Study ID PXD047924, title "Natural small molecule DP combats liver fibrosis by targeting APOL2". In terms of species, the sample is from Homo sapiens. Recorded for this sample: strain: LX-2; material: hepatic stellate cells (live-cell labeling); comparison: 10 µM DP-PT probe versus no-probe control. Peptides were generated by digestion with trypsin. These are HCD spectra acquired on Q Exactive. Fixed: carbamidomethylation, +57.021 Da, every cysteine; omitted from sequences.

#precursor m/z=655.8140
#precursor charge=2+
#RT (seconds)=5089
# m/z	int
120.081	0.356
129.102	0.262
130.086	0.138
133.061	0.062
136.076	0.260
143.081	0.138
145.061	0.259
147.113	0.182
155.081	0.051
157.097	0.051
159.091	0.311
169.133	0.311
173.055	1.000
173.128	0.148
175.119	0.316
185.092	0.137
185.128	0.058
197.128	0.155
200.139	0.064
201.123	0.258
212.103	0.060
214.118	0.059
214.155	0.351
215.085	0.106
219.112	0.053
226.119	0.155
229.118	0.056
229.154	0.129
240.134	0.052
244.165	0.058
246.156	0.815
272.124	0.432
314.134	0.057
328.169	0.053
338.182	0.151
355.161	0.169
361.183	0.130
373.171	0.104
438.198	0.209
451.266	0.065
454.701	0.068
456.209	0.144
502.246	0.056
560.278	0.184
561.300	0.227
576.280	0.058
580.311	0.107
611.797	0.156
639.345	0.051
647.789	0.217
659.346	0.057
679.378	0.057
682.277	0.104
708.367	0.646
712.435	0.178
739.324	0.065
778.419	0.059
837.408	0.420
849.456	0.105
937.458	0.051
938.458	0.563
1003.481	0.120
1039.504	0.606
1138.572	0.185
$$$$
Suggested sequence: [Carbamyl]-EVTTEFTVDAR (strong)
Precursor mass error: -1.2 ppm | Bonds covered: 9 of 10 | Species: Homo sapiens | Neutral mass: 1309.613 Da
Matched peaks:
ion	m/z
b1	173.055
y2	246.156
y6	708.367
y9	1039.504
y8	938.458
b2	272.124
y7	837.408
imm F	120.081
y1	175.119
a1	145.061
internal VT	201.123
y5	561.300
y10	1138.572
b3-H2O	355.161
internal VT-CO	173.128
b4-H2O	456.209
y3	361.183
b3	373.171